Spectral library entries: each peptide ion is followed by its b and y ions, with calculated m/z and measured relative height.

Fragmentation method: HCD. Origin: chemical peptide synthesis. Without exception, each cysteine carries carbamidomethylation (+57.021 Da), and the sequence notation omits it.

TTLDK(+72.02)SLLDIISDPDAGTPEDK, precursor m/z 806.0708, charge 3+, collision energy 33
147.113 74 y1
488.235 100 y4
631.330 28 b5
717.341 36 y7
832.368 37 y8
929.421 76 y9
944.530 25 b8
1059.557 29 b9
1131.480 49 y11
1244.564 31 y12

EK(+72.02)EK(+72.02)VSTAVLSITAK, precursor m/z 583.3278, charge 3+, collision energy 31
147.113 100 y1
218.150 28 y2
316.703 2 y6++
319.198 37 y3
330.166 28 b2
366.237 17 y7++
423.216 6 b6++
432.282 19 y4
473.740 12 b7++
519.314 30 y5
615.335 18 b10++
632.398 79 y6
659.325 39 b4
715.393 2 b12++
731.466 68 y7
758.393 47 b5
801.435 11 b14++
802.503 29 y8
903.551 5 y9
990.583 5 y10
1017.510 8 b8
1116.578 1 b9

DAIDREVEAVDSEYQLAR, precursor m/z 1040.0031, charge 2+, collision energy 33
175.119 29 y1
571.283 13 b5
650.362 15 y5
799.394 10 b7
832.916 67 y14++
866.437 75 y7
928.437 20 b8
981.464 21 y8
982.490 100 y17++
999.474 9 b9
1080.532 9 y9
1098.543 19 b10
1151.569 39 y10
1213.570 58 b11
1280.612 16 y11
1379.680 16 y12
1429.644 20 b13
1508.723 17 y13

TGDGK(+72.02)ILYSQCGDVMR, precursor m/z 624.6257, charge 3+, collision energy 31
175.119 100 y1
203.118 14 y3++
274.103 19 b3
306.159 10 y2
379.208 6 b7++
405.228 31 y3
460.740 6 b8++
504.256 9 b9++
520.255 12 y4
531.241 41 b5
568.285 10 b10++
577.276 57 y5
644.325 54 b6
676.811 53 b12++
757.409 21 b7
1135.563 11 b10
1352.615 2 b12

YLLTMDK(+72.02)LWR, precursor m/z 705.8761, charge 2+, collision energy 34
175.119 100 y1
277.155 16 b2
674.398 13 y4
789.425 9 y5
920.466 9 y6
1021.514 23 y7
1134.598 26 y8